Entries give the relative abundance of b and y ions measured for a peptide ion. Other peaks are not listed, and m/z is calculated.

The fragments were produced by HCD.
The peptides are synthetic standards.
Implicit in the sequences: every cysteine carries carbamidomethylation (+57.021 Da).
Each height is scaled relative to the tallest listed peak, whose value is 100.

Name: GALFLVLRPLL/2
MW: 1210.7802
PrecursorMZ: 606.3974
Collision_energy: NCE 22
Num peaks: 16
242.150 100 b3
342.239 43 y3
389.218 64 b4
435.782 11 b8^2+
484.308 11 b9^2+
485.826 14 y8^2+
498.340 25 y4
502.302 57 b5
542.368 14 y9^2+
601.371 14 b6
611.424 29 y5
710.492 89 y6
714.455 4 b7
823.576 61 y7
870.556 25 b8
970.645 36 y8

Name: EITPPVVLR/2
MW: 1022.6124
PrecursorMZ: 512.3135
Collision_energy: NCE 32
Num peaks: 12
175.119 4 y1
243.134 14 b2
288.203 3 y2
292.200 19 y5^2+
340.726 100 y6^2+
344.182 3 b3
387.271 8 y3
391.250 5 y7^2+
486.340 6 y4
583.393 70 y5
680.445 89 y6
781.493 44 y7

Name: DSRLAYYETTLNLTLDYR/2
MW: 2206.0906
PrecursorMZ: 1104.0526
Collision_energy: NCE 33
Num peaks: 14
175.119 14 y1
338.182 100 y2
359.167 5 b3
1046.539 43 y17^2+
1200.553 2 b10
1209.647 5 y10
1313.637 2 b11
1338.690 2 y11
1427.680 2 b12
1501.753 5 y12
1735.854 2 y14
1754.896 5 b15
1848.938 2 y15
1869.923 23 b16

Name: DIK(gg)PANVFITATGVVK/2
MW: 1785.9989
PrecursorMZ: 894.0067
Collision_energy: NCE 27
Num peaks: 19
147.113 1 y1
229.118 2 b2
246.181 2 y2
402.271 2 y4
471.256 65 b3
503.319 3 y5
574.356 3 y6
639.346 1 b5
658.882 6 y13^2+
675.404 7 y7
771.420 5 b14^2+
779.951 39 y14^2+
788.488 4 y8
852.457 3 b7
935.556 12 y9
1034.625 5 y10
1148.667 5 y11
1219.704 3 y12
1316.757 100 y13